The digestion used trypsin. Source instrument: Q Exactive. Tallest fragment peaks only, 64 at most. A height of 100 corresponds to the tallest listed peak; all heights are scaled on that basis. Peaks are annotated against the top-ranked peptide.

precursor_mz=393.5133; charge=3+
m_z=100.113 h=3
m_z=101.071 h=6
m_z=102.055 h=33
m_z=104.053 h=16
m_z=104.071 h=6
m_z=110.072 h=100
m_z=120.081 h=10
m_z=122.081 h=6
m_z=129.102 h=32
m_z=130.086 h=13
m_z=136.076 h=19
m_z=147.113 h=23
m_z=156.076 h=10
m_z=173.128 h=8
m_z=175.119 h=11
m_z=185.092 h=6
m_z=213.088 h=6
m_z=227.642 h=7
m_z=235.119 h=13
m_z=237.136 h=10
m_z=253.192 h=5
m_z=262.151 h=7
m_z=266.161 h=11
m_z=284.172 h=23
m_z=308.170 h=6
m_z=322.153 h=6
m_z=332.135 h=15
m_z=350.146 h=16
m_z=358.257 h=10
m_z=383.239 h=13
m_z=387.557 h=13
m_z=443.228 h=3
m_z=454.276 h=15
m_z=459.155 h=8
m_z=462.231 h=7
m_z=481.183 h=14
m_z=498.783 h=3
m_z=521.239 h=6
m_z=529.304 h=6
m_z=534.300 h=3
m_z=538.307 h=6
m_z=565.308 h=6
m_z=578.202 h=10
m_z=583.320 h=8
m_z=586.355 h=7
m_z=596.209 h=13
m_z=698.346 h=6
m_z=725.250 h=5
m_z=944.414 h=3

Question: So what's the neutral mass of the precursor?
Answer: With 1.00728 as the proton mass, (m/z − 1.00728) × 3 = 1177.518 Da.

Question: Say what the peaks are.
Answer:
y1	147.113
y2	284.172
y3	383.239
y4	454.276
y4²⁺	227.642
y5	583.320
y6	698.346
y8	944.414
y9²⁺	521.239
b2	235.119
b3	350.146
b4	481.183
b5	596.209
b6	725.250
y1-H2O	129.102
y1-NH3	130.086
y2-H2O	266.161
y5-H2O	565.308
b3-H2O	332.135
b5-H2O	578.202
a3	322.153
int PD-CO	185.092
int PD	213.088
int VH	237.136
int AVH	308.170
int PDMD	459.155
Imm-E	102.055
Imm-M	104.053
Imm-H	110.072

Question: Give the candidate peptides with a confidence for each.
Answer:
#1 HPDMDEAVHK, 0.99